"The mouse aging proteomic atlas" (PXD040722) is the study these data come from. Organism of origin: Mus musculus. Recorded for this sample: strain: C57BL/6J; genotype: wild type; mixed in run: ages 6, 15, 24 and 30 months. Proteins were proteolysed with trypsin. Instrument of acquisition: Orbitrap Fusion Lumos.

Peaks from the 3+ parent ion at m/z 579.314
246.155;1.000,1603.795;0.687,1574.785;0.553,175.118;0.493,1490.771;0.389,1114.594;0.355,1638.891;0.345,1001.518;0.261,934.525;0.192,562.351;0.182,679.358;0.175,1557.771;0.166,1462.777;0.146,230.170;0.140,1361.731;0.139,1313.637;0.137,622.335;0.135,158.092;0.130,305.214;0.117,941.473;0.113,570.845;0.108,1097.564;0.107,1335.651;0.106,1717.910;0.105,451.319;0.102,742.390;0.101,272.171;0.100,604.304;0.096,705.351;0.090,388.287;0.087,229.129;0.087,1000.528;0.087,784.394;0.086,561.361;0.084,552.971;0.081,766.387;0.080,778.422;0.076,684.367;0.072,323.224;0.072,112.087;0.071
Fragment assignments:
112.09	Imm-R-NH3
158.09	y_1-NH3
175.12	y_1
229.13	y_2-NH3
246.16	y_2
305.21	intact tag
604.30	y_6
622.34	b_3
679.36	b_4
705.35	y_7
778.42	b_5
784.39	y_8-H2O
934.53	b_6
941.47	y_9-NH3
1097.56	y_11-NH3
1114.59	y_11
1313.64	y_13-NH3
1361.73	b_11
1462.78	a_12
1490.77	b_12
Peptide call: [+304.2071]-TSEGVRPTAASEAR
How sure: 99%
PTMs: a TMTpro tag on the N-terminus
Molecular formula: C65[13C]7H123N21[15N]2O26
Intensity explained: 54%
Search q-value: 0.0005
Specificity: one end was not made by the enzyme
Residues whose order the peaks leave open: T1-E3, A9-S11